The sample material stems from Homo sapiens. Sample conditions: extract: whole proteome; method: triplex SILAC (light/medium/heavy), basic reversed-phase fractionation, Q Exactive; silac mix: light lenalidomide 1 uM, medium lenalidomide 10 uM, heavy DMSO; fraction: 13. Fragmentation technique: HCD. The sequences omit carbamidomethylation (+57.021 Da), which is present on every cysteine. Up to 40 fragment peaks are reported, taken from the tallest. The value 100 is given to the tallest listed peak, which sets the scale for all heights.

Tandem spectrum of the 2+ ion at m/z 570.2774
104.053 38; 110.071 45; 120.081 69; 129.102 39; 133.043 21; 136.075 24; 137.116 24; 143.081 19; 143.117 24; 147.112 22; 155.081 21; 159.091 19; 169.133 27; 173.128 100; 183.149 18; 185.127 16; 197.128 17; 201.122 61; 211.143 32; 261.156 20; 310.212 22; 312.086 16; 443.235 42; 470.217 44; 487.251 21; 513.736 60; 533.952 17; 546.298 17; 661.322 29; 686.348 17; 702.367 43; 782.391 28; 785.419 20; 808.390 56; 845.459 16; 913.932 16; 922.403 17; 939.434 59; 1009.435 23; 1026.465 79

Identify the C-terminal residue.
That is lysine (K).

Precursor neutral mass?
1138.540 Da, from (m/z − 1.00728) × 2.

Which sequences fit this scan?
1. ISMFDRENK: 99%

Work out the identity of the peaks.
147.11 is y1, 261.16 is y2, 546.30 is y4, 661.32 is y5, 808.39 is y6, 939.43 is y7, 470.22 is y7²⁺, 1026.47 is y8, 513.74 is y8²⁺, 201.12 is b2, 129.10 is y1-H2O, 922.40 is y7-NH3, 1009.44 is y8-NH3, 173.13 is a2, 104.05 is imm. M, 120.08 is imm. F

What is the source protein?
Programmed cell death protein 6 (PDCD6, O75340), residues 69 to 77.

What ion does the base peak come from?
For m/z 173.128, the assignment is a2: the first 2 residues (IS), charge 1+, minus CO.

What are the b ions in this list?
b2.

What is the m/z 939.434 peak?
The identity of the m/z 939.434 peak is y7: the last 7 residues (MFDRENK), charge 1+.